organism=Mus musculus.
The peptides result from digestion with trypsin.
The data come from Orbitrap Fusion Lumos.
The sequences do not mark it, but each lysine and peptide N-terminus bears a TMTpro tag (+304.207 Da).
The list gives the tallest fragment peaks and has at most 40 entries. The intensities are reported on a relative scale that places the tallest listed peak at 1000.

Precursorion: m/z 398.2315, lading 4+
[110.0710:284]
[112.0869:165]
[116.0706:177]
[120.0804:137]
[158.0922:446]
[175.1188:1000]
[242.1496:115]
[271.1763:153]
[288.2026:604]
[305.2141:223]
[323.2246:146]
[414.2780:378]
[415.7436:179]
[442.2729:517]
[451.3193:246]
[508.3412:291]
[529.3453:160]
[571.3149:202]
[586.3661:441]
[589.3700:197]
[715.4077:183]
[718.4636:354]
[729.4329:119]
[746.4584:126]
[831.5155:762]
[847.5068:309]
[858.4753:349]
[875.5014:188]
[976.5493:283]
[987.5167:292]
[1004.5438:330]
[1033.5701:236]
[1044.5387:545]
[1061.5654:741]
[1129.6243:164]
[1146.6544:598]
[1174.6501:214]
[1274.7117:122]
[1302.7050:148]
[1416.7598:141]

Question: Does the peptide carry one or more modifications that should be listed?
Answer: No.

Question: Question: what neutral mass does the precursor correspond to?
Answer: Result 1588.897 Da; calc: (m/z − 1.00728) × 4.

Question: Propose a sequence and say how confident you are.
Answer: RREEEGLQLR (probable); else RREEEGIQLR (unlikely)
I/L variants: identical fragment masses.

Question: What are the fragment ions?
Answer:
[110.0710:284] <?>
[112.0869:165] <Imm-R-NH3>
[116.0706:177] <?>
[120.0804:137] <?>
[158.0922:446] <y1-NH3>
[175.1188:1000] <y1>
[242.1496:115] <internal LQ>
[271.1763:153] <y2-NH3>
[288.2026:604] <y2>
[305.2141:223] <cleaved tag>
[323.2246:146] <?>
[414.2780:378] <?>
[415.7436:179] <?>
[442.2729:517] <?>
[451.3193:246] <?>
[508.3412:291] <?>
[529.3453:160] <y4>
[571.3149:202] <?>
[586.3661:441] <y5>
[589.3700:197] <?>
[715.4077:183] <y6>
[718.4636:354] <a3>
[729.4329:119] <b3-NH3>
[746.4584:126] <b3>
[831.5155:762] <?>
[847.5068:309] <a4>
[858.4753:349] <b4-NH3>
[875.5014:188] <b4>
[976.5493:283] <a5>
[987.5167:292] <b5-NH3>
[1004.5438:330] <b5>
[1033.5701:236] <a6>
[1044.5387:545] <b6-NH3>
[1061.5654:741] <b6>
[1129.6243:164] <?>
[1146.6544:598] <a7>
[1174.6501:214] <b7>
[1274.7117:122] <a8>
[1302.7050:148] <b8>
[1416.7598:141] <?>